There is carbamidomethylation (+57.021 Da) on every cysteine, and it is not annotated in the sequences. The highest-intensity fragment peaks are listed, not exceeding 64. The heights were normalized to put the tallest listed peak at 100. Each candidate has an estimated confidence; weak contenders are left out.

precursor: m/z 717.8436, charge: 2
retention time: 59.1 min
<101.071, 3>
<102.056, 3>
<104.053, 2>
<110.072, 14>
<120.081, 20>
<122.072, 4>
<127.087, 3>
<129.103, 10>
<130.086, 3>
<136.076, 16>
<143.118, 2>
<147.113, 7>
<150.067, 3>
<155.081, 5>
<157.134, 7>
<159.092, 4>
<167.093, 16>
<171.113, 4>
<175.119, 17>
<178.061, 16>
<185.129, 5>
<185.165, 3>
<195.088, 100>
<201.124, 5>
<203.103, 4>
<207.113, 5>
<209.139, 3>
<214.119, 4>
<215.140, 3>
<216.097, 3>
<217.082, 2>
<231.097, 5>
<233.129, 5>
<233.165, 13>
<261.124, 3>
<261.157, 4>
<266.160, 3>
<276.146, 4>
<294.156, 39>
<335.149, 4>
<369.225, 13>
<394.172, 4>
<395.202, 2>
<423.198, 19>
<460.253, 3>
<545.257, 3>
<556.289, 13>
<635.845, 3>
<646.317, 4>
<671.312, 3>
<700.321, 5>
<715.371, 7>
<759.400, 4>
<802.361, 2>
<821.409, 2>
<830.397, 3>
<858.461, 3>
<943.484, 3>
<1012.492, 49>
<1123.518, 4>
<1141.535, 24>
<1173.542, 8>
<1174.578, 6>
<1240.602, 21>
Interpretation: GHVEPLMDFYAR (0.99)
Elemental formula: C65H95N17O18S | Monoisotopic mass: 1433.6762 Da | Error: -2.5 ppm | Source protein: Lipoprotein (MXAN_2563, Q1D991) | Residues: 128-139 | Order not shown by the fragments: G1-H2, P5-L6, F9-A11
Identified fragments:
195.09  b2
1012.49  y8
294.16  b3
1141.54  y9
1240.60  y10
120.08  immonium F
423.20  b4
175.12  y1
167.09  a2
136.08  immonium Y
110.07  immonium H
556.29  y4
276.15  b3-H2O
1123.52  y9-H2O
266.16  a3
102.06  immonium E
671.31  y5
802.36  y6
104.05  immonium M
395.20  a4

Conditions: Material from Myxococcus xanthus DK 1622 was analysed. Recorded for this sample: strain: DK1622 derivative. Digestion: trypsin. For these measurements the instrument was Q Exactive.